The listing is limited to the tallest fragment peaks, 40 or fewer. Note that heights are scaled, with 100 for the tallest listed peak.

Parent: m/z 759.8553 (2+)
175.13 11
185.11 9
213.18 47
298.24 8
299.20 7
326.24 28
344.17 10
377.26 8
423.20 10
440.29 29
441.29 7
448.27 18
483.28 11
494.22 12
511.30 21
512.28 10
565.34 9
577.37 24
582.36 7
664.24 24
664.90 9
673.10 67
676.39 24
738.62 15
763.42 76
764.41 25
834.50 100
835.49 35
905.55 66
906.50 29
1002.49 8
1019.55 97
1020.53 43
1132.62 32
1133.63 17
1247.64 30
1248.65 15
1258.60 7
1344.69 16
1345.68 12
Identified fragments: 377.26 -> y3 | 448.27 -> y4 | 577.37 -> y5 | 676.39 -> y6 | 763.42 -> y7 | 834.50 -> y8 | 905.55 -> y9 | 1019.55 -> y10 | 1132.62 -> y11 | 1247.64 -> y12 | 1344.69 -> y13 | 673.10 -> y13 2+ | 1002.49 -> y10-NH3 | 483.28 -> b4-NH3 | 175.13 -> b1 or y1 | 764.41 -> y7 isotope | 835.49 -> y8 isotope | 906.50 -> y9 isotope | 1020.53 -> y10 isotope | 1133.63 -> y11 isotope | 1248.65 -> y12 isotope | 1345.68 -> y13 isotope
Best hit: [Carbamyl]-MPDLNAASVEAAMR, probability 85%
Modified residues: carbamylation on the N-terminus
Formula: C61H103N19O22S2
Error: -0.4 ppm
Cleavages seen: 11 of 13

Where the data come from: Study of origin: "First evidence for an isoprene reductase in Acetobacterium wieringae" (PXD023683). The sample was digested using trypsin. The spectra come from Orbitrap Fusion Lumos, and fragmentation was by HCD. Low-resolution MS/MS; allow 0.5 m/z on fragment masses.